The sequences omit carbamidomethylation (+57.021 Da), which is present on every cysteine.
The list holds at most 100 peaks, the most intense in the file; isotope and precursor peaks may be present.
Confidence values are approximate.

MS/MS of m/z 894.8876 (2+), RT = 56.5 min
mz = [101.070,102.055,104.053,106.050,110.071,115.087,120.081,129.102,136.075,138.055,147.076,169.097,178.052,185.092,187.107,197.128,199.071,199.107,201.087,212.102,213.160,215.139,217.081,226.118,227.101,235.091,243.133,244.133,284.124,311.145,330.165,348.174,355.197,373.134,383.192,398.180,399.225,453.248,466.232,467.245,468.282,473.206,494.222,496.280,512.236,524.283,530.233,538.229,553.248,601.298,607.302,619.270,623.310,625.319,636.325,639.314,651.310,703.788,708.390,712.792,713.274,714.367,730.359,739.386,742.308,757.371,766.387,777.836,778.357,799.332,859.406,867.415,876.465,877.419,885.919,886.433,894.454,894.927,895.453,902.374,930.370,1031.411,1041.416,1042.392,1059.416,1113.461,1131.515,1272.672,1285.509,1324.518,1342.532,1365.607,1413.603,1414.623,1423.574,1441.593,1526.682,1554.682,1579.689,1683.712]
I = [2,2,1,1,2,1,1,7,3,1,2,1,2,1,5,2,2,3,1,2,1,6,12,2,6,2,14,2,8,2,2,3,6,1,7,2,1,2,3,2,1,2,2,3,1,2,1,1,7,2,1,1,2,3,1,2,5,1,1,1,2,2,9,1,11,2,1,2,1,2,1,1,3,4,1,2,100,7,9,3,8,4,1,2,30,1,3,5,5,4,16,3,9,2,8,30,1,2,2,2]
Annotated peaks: 1059.42 [b10], 1441.59 [b14], 1342.53 [b13], 243.13 [int. IE], 217.08 [y2-18], 742.31 [b7], 730.36 [y7], 1413.60 [y14-17], 1423.57 [b14-18], 284.12 [int. PEG], 930.37 [b9], 383.19 [int. PEGV], 215.14 [int. IE-28], 227.10 [int. EP], 1285.51 [b12], 1031.41 [a10], 1324.52 [b13-18], 199.11 [int. EP-28], 625.32 [int. PEGVIE], 348.17 [y3], 902.37 [a9], 235.09 [y2], 1683.71 [b16], 1554.68 [b15], 102.06 [immonium E], 330.17 [y3-18], 799.33 [b8], 777.84 [b15^2+], 473.21 [b4], 1042.39 [b10-17], 530.23 [b5], 106.05 [y1], 104.05 [immonium M], 712.79 [b14-17^2+], 1526.68 [a15], 1041.42 [b10-18], 213.16 [int. VI], 859.41 [y8], 399.23 [int. EGVI]
Proposed peptide: SRDNGPDGMEPEGVIES
Chance of being right: 99%
Alternative assignments: none in contention
Mass error: -1.4 ppm | Share of listed intensity explained: 48% | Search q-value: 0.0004 | Protein: Eukaryotic initiation factor 4A-I (Eif4a1, P60843) | Species: Mus musculus | Neutral mass: 1787.761 Da

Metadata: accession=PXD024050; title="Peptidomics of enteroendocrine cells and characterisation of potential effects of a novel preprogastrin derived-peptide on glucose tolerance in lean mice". The specimen is from Mus musculus. FACS-sorted cells or tissue homogenised in 6 M guanidine HCl, 80% acetonitrile precipitation, HLB µElution SPE, reduction and alkylation; nano-flow LC-MS/MS on Q Exactive Plus, data-dependent acquisition, PEAKS identification. No protease step here; the peptides were measured undigested.